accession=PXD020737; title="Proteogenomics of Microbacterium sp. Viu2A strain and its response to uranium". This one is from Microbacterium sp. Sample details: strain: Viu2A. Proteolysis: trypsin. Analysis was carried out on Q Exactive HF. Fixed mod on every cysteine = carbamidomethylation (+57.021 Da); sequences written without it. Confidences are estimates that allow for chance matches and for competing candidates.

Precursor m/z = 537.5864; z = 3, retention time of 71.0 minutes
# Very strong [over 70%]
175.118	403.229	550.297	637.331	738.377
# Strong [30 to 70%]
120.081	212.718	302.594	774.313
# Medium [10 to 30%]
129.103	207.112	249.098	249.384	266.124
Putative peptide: QHTYDEVTSFIDR
Match confidence: 0.99
Other candidates: n/a
PTMs: none | Formula: C70H103N19O25 | Mass error: +0.1 ppm | Share of listed intensity explained: 75% | Cleavages seen: 6 of 12
Ions assigned: 120.081: immonium F, 175.118: y1, 249.098: b2-NH3, 266.124: b2, 403.229: y3, 550.297: y4, 637.331: y5, 738.377: y6